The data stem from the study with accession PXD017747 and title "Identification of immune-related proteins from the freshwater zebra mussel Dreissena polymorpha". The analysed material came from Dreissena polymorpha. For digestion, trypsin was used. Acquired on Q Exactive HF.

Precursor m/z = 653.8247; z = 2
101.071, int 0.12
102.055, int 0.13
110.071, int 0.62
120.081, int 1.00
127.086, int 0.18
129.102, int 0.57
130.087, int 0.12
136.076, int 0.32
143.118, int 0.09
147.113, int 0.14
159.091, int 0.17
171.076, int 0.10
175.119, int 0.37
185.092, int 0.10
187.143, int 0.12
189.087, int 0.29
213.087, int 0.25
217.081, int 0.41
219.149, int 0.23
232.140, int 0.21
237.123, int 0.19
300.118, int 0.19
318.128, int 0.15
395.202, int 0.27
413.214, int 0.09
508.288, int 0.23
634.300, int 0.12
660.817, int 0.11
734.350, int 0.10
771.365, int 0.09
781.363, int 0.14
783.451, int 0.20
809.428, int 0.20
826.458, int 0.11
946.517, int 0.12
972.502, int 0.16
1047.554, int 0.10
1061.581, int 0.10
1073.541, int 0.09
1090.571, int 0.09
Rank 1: SETYK[Carbamyl]FLYGR
Certainty: high, 85%
Modifications: carbamylation on K5
Error: -0.4 ppm
Matched intensity: 50%
Backbone bonds with an ion: 7 of 9
Stretches of unproven order: S1-E2, K5-F6
Fragment assignments:
* 175.12 = y_1
* 232.14 = y_2
* 395.20 = y_3
* 508.29 = y_4
* 826.46 = y_6
* 1090.57 = y_8
* 217.08 = b_2
* 318.13 = b_3
* 809.43 = y_6-NH3
* 972.50 = y_7-NH3
* 1073.54 = y_8-NH3
* 300.12 = b_3-H2O
* 189.09 = a_2
* 102.06 = Imm-E
* 120.08 = Imm-F
* 136.08 = Imm-Y